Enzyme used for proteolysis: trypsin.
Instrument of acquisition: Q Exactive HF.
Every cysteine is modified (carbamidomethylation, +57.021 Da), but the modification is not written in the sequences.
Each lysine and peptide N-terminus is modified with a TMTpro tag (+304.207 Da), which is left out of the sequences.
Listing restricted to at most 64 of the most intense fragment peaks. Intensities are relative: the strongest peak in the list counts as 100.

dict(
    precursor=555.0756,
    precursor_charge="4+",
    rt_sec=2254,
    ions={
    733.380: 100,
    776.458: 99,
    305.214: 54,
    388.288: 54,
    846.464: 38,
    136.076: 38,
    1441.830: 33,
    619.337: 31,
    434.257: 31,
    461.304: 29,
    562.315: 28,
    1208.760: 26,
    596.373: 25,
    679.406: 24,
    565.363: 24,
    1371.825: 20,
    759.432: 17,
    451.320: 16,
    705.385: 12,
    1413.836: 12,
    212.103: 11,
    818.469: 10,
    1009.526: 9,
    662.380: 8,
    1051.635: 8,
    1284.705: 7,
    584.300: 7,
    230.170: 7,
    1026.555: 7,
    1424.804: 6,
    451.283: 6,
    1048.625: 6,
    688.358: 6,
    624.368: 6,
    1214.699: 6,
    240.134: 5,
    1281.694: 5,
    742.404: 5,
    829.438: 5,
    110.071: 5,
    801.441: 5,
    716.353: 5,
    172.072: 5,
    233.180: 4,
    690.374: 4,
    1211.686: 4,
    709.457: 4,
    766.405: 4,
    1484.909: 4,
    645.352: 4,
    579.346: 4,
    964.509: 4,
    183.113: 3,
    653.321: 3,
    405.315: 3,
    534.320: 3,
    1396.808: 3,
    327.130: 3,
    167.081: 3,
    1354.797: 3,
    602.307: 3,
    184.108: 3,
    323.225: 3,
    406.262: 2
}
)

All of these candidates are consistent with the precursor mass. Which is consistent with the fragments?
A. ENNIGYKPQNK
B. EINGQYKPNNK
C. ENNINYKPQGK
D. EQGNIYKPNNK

D (EQGNIYKPNNK). Matched b and y ions by option: 3 for A, 10 for B, 2 for C and 14 for D.

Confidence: 99%
Explained peaks:
mz,ion
451.320,y1 +K
565.363,y2 +N
679.406,y3 +N
776.458,y4 +P
1208.760,y5 +K
1371.825,y6 +Y
1484.909,y7 +I
434.257,b1 +E
562.315,b2 +Q
619.337,b3 +G
733.380,b4 +N
846.464,b5 +I
1009.526,b6 +Y
1441.830,b7 +K
662.380,y3-17
759.432,y4-17
596.373,y5-17^2
1354.797,y6-17
602.307,b3-17
716.353,b4-17
829.438,b5-17
1424.804,b7-17
406.262,a1
534.320,a2
705.385,a4
818.469,a5
1413.836,a7
172.072,int. GN
184.108,int. PN-28
212.103,int. PN
709.457,int. IYK
136.076,imm Y
305.214,tag ion